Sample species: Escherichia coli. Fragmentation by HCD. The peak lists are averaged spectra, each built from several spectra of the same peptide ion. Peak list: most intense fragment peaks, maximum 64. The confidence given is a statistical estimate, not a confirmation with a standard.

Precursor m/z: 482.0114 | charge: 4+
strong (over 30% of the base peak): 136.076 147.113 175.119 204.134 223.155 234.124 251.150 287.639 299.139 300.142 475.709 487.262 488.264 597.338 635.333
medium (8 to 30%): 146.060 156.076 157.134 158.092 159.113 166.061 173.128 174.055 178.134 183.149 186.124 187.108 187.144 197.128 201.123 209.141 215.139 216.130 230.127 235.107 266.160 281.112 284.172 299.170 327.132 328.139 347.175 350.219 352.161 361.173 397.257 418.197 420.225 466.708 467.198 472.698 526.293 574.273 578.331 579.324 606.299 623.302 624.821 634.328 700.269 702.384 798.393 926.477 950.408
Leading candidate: LHVDLVHGKDDVAELHK
Match confidence: 99%
Calculated mass: 1924.0167 Da
Bonds covered: 9 of 16
Annotation: 147.113 y1, 223.155 a2, 251.150 b2, 266.160 y2-18, 284.172 y2, 299.170 y5^2+, 350.219 b3, 352.161 HVD internal, 397.257 y3, 526.293 y4, 578.331 b5, 579.324 y5-18, 597.338 y5, 624.821 y11^2+